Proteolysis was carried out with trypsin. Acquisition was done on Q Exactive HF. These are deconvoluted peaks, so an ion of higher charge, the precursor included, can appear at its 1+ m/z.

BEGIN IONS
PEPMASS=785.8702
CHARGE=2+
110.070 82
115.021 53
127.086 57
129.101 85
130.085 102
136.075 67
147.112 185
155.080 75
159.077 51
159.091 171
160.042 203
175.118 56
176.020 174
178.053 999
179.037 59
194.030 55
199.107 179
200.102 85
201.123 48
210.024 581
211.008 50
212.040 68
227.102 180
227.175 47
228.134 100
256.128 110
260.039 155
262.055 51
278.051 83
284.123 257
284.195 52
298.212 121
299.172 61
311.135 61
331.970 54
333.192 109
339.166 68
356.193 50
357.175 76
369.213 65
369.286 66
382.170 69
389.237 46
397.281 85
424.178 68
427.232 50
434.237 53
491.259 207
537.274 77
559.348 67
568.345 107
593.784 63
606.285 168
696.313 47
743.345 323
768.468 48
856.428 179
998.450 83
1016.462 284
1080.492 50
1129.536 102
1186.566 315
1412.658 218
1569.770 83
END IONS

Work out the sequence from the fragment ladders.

The precursor is at m/z 785.8702, its charge is 2+, and its neutral mass is 1569.726 Da.

y ions in order from the C-terminus, measured from water plus a proton (19.018):
y1 147.112: +128.094 = K
y2 333.192: +186.080 = W
y3 434.237: +101.045 = T
y4 491.259: +57.022 = G
y5 606.285: +115.026 = D
y6 743.345: +137.060 = H
y7 856.428: +113.083 = L/I
y8 1016.462: +160.034 = C(+57.02)
y9 1129.536: +113.074 = L/I
y10 1186.566: +57.030 = G
y12 1412.658: +226.092 = a gap that may be E + P (this step gives no order)
Difference between MH+ and the last y ion: 158.08 = a gap that may be A + S, or G + T (this step gives no order)

Start at 1.007 (a proton) and follow the b series from the N-terminus:
b2 159.077: +158.070 = a gap that may be A + S, or G + T (this step gives no order)
b3 256.128: +97.051 = P

Between the cleavages of b 256.128 and y 1186.566, by the precursor mass: 129.05 = E

From these steps alone: [158.070 Da]PEGLC[Carbamidomethyl]LHDGTWK. Read L as L or I.

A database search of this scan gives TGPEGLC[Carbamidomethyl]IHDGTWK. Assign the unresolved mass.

158.070: TG, 158.069 by calculation
Calculated mass 1569.725 Da; observed 1569.726 Da.

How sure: 99%
Marked peaks:
743.345 → y6
1186.566 → y10
1016.462 → y8
284.123 → internal GPE
1412.658 → y12
491.259 → y4
147.112 → y1
856.428 → y7
159.091 → imm W
606.285 → y5
256.128 → b3
333.192 → y2
130.085 → y1-NH3
1129.536 → y9
228.134 → a3
129.101 → y1-H2O
998.450 → y8-H2O
110.070 → imm H
424.178 → b5-H2O
593.784 → y10 2+
434.237 → y3
159.077 → b2